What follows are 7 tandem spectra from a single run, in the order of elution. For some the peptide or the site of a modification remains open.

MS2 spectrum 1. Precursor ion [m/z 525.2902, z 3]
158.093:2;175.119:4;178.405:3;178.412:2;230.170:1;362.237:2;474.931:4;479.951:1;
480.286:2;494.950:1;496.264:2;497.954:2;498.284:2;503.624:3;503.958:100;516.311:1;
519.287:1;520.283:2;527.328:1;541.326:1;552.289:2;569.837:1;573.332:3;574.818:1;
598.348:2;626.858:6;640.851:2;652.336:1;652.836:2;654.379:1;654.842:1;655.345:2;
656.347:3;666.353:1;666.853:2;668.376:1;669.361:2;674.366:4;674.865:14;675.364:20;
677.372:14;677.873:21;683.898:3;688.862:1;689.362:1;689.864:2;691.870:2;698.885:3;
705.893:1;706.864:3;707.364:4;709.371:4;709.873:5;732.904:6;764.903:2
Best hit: [+304.2071]-GPGGPR[+28.0313]GGLGGGM[+15.9949]R
Chance of being right: 35%
Precursor neutral mass: 1572.849 Da
Identified fragments: {"175.119": "y1 +R", "362.237": "b1 +[+304.2071]-G", "516.311": "b3 +PG", "573.332": "b4 +G", "541.326": "b9(2+)", "569.837": "b10(2+) +G", "598.348": "b11(2+) +G", "626.858": "b12(2+) +G", "158.093": "y1-17", "656.347": "y8-64", "503.958": "precursor-64(3+)", "519.287": "precursor-18(3+)"}

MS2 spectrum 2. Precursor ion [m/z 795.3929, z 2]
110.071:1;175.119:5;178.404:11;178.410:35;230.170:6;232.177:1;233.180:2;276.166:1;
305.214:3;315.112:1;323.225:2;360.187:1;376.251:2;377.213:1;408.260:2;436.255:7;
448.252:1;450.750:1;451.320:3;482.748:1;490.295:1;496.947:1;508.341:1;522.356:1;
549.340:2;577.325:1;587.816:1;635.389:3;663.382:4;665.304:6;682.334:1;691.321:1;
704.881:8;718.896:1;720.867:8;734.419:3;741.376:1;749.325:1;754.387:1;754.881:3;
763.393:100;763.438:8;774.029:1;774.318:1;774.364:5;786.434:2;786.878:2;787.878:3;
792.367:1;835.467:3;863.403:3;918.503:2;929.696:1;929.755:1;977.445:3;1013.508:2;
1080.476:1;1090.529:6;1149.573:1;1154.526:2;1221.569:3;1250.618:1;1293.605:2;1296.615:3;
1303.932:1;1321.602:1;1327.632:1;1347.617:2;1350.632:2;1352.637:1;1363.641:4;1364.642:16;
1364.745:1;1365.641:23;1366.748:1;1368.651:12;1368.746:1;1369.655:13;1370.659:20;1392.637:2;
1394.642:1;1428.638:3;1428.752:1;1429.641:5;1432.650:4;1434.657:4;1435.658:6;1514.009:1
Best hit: [+304.2071]-MLNATM[+15.9949]C[+57.0215]ATTR
Chance of being right: 90%
Monoisotopic mass: 1588.7696 Da; Protein match: Serine--tRNA ligase, cytoplasmic (SARS1, P49591); Protein's organism: Homo sapiens; Precursor neutral mass: 1588.771 Da; Termini: one end was not made by the enzyme
Identified fragments: {"175.119": "y1 +R", "276.166": "y2 +T", "377.213": "y3 +T", "448.252": "y4 +A", "1154.526": "y10", "436.255": "b1 +[+304.2071]-M", "549.340": "b2 +L", "663.382": "b3 +N", "734.419": "b4 +A", "835.467": "b5 +T", "360.187": "y3-17", "691.321": "y6-64", "792.367": "y7-64", "863.403": "y8-64", "977.445": "y9-64", "1090.529": "y10-64", "918.503": "b6-64", "1149.573": "b8-64", "1250.618": "b9-64", "1296.615": "b9-18", "408.260": "a1", "635.389": "a3", "763.393": "precursor-64(2+)", "786.878": "precursor-17(2+)", "305.214": "intact tag"}

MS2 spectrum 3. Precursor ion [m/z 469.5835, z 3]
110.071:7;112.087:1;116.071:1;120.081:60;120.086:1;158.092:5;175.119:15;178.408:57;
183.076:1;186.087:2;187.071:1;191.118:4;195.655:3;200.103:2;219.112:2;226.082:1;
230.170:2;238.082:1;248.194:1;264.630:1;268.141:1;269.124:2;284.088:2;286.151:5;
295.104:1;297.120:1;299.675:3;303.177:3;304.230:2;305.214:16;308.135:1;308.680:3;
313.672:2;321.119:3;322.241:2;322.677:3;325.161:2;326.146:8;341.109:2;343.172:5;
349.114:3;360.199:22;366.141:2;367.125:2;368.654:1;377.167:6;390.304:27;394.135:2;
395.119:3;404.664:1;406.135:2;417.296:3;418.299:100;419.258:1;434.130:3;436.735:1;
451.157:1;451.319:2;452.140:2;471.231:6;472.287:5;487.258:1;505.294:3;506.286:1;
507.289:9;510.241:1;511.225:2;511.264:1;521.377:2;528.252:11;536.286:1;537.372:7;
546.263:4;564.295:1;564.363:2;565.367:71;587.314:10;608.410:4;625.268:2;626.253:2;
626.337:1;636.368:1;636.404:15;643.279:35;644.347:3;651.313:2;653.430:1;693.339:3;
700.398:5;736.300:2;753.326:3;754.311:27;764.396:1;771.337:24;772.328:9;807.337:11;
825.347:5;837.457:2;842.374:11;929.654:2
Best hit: [+304.2071]-IFAQDGE[-18.0106]GQR
Chance of being right: 85%
Monoisotopic mass: 1405.7275 Da; Protein match: Filamin-B (FLNB, O75369); Protein's organism: Homo sapiens; Precursor neutral mass: 1405.729 Da
Identified fragments: {"175.119": "y1 +R", "303.177": "y2 +Q", "360.199": "y3 +G", "471.231": "y4 +E[-18.0106]", "528.252": "y5 +G", "264.630": "y5(2+)", "643.279": "y6 +D", "771.337": "y7 +Q", "842.374": "y8 +A", "418.299": "b1 +[+304.2071]-I", "565.367": "b2 +F", "636.404": "b3 +A", "158.092": "y1-17", "286.151": "y2-17", "343.172": "y3-17", "510.241": "y5-18", "511.225": "y5-17", "625.268": "y6-18", "626.253": "y6-17", "753.326": "y7-18", "754.311": "y7-17", "377.167": "y7-18(2+)", "825.347": "y8-17", "390.304": "a1", "537.372": "a2", "608.410": "a3", "186.087": "int GQ", "191.118": "int FA-28", "200.103": "int AQ", "219.112": "int FA", "226.082": "int GE[-18.0106]G", "284.088": "int DGE[-18.0106]", "297.120": "int E[-18.0106]GQ", "341.109": "int DGE[-18.0106]G", "112.087": "immonium R-17", "120.081": "immonium F", "305.214": "intact tag"}

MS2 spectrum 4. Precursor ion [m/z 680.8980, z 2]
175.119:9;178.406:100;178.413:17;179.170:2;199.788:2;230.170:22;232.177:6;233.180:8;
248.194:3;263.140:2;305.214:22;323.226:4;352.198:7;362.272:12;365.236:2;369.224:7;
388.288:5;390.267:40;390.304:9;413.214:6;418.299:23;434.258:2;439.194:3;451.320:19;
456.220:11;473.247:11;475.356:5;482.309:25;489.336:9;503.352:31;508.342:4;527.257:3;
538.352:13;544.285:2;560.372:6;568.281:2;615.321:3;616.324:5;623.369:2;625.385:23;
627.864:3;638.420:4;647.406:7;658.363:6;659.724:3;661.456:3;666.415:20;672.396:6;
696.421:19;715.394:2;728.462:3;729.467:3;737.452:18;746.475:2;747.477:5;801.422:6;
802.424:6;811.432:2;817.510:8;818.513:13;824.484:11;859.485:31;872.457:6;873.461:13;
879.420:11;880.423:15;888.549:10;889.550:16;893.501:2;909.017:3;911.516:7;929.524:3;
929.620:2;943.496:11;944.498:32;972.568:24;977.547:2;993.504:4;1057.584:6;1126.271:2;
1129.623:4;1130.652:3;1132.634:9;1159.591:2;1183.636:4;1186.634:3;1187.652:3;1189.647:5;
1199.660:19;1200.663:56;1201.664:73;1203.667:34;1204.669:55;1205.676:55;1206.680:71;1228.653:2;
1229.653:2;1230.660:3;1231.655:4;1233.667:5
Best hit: [+304.2071]-LAASVAAPGSGR
Chance of being right: 90%
Monoisotopic mass: 1359.7795 Da; Protein match: Plexin-B2 (PLXNB2, O15031); Protein's organism: Homo sapiens; Precursor neutral mass: 1359.781 Da; Termini: one end was not made by the enzyme
Identified fragments: {"175.119": "y1 +R", "473.247": "y5", "544.285": "y6 +A", "615.321": "y7 +A", "801.422": "y9 +SV", "872.457": "y10 +A", "943.496": "y11 +A", "418.299": "b1 +[+304.2071]-L", "489.336": "b2 +A", "560.372": "b3 +A", "647.406": "b4 +S", "746.475": "b5 +V", "817.510": "b6 +A", "888.549": "b7 +A", "456.220": "y5-17", "527.257": "y6-17", "728.462": "b5-18", "390.304": "a1", "305.214": "intact tag"}

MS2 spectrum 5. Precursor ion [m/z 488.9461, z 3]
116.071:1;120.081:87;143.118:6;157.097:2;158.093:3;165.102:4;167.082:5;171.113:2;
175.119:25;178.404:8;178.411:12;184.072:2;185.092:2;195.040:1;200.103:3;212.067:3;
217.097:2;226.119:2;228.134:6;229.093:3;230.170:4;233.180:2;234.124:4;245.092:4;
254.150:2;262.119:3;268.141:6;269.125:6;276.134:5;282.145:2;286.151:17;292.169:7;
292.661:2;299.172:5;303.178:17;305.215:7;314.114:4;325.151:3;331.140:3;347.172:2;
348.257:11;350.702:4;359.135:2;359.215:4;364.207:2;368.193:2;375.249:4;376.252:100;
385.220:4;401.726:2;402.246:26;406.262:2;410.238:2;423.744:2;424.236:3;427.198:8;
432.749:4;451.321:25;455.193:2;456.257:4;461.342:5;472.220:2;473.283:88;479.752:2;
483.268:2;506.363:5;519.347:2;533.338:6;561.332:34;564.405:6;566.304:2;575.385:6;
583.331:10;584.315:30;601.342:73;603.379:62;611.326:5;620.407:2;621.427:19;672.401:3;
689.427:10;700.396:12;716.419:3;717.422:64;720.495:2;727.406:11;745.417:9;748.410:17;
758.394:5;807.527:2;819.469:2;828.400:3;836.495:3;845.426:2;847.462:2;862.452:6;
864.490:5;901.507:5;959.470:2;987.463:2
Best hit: [+304.2071]-ALNNFQAVQR
Chance of being right: 99%
Monoisotopic mass: 1463.8170 Da; Protein match: Syntaxin-12 (STX12, Q86Y82); Protein's organism: Homo sapiens; Precursor neutral mass: 1463.816 Da; Termini: one end was not made by the enzyme
Identified fragments: {"175.119": "y1 +R", "303.178": "y2 +Q", "402.246": "y3 +V", "473.283": "y4 +A", "601.342": "y5 +Q", "748.410": "y6 +F", "862.452": "y7 +N", "376.252": "b1 +[+304.2071]-A", "603.379": "b3 +LN", "717.422": "b4 +N", "864.490": "b5 +F", "158.093": "y1-17", "286.151": "y2-17", "385.220": "y3-17", "456.257": "y4-17", "584.315": "y5-17", "292.661": "y5-17(2+)", "845.426": "y7-17", "959.470": "y8-17", "700.396": "b4-17", "847.462": "b5-17", "348.257": "a1", "461.342": "a2", "575.385": "a3", "689.427": "a4", "836.495": "a5", "483.268": "precursor-17(3+)", "143.118": "int AV-28", "171.113": "int AV", "200.103": "int QA", "228.134": "int LN", "229.093": "int NN", "234.124": "int NF-28", "262.119": "int NF", "276.134": "int FQ", "299.172": "int QAV", "347.172": "int FQA", "120.081": "immonium F", "305.215": "intact tag"}

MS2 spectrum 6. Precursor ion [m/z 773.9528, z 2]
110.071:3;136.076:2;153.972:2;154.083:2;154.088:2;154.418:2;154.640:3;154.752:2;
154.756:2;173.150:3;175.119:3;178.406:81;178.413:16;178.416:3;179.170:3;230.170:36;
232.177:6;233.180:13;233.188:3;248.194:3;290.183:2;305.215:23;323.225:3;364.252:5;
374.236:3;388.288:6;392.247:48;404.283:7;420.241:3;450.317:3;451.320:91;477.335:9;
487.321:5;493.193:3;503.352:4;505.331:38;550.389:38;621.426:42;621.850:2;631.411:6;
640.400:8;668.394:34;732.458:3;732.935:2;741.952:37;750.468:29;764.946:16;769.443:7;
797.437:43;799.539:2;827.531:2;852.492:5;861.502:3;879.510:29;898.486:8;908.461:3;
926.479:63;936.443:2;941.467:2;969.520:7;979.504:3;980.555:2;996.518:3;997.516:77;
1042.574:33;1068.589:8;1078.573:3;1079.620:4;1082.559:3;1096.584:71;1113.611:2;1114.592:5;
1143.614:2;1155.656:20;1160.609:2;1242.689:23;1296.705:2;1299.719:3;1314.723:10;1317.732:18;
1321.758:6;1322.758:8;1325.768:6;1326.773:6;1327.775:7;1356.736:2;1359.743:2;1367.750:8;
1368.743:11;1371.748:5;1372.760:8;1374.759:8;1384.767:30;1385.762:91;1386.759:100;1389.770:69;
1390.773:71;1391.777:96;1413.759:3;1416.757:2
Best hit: [+304.2071]-SLYEEAVK[+304.2071]
Chance of being right: 99%
Monoisotopic mass: 1545.8900 Da; Protein match: Alpha-2-macroglobulin (A2M, Q7SIH1); Protein's organism: Bos taurus; Precursor neutral mass: 1545.891 Da; Termini: one end was not made by the enzyme
Identified fragments: {"451.320": "y1 +K[+304.2071]", "550.389": "y2 +V", "621.426": "y3 +A", "750.468": "y4 +E", "879.510": "y5 +E", "1042.574": "y6 +Y", "1155.656": "y7 +L", "392.247": "b1 +[+304.2071]-S", "505.331": "b2 +L", "668.394": "b3 +Y", "797.437": "b4 +E", "926.479": "b5 +E", "997.516": "b6 +A", "1096.584": "b7 +V", "732.458": "y4-18", "861.502": "y5-18", "487.321": "b2-18", "908.461": "b5-18", "979.504": "b6-18", "1078.573": "b7-18", "364.252": "a1", "477.335": "a2", "640.400": "a3", "769.443": "a4", "898.486": "a5", "969.520": "a6", "1068.589": "a7", "764.946": "precursor-18(2+)", "493.193": "int YEEA", "136.076": "immonium Y", "305.215": "intact tag"}

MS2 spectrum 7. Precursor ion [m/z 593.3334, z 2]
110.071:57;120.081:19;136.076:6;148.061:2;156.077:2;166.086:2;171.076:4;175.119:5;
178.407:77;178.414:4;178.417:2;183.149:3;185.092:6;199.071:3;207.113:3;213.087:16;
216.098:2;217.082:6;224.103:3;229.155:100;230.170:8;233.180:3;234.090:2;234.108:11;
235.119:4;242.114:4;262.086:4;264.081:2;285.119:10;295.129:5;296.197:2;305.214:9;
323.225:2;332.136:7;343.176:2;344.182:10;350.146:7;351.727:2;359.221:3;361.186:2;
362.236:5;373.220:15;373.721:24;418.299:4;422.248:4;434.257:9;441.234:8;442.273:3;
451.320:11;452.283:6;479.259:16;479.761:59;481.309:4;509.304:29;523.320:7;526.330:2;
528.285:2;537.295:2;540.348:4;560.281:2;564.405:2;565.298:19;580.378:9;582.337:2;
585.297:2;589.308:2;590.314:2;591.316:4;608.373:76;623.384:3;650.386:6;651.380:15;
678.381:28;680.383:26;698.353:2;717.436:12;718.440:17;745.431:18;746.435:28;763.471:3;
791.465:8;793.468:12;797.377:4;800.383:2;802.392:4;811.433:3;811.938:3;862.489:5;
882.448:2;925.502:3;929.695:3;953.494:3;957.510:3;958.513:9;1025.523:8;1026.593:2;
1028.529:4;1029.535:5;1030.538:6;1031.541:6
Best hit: [+304.2071]-GFVHPDPL
Chance of being right: 95%
Monoisotopic mass: 1184.6514 Da; Protein match: Condensin complex subunit 1 (NCAPD2, Q15021); Protein's organism: Homo sapiens; Precursor neutral mass: 1184.652 Da; Termini: one end was not made by the enzyme
Identified fragments: {"229.155": "y2 +PL", "344.182": "y3 +D", "441.234": "y4 +P", "362.236": "b1 +[+304.2071]-G", "509.304": "b2 +F", "608.373": "b3 +V", "745.431": "b4 +H", "373.220": "b4(2+)", "957.510": "b6 +PD", "479.259": "b6(2+)", "560.281": "y5-18", "481.309": "a2", "580.378": "a3", "717.436": "a4", "350.146": "int HPD", "110.071": "immonium H", "120.081": "immonium F", "305.214": "intact tag"}

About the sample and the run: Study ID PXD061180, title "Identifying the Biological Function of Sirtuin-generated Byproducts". The material is from Homo sapiens. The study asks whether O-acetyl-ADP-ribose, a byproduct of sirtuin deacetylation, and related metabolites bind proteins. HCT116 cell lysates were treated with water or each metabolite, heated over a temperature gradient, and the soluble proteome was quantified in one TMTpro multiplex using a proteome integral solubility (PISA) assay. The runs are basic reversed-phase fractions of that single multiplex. Sample conditions: strain: HCT116; material: cell lysate; extract: soluble fraction after 48-58 °C heat gradient; multiplexed treatments: water control, O-acetyl-ADP-ribose, ADP-ribose, nicotinamide, NAD, AMP (1 mM each). Proteins were subjected to digestion with trypsin. Recorded with HCD fragmentation (instrument: Orbitrap Fusion Lumos).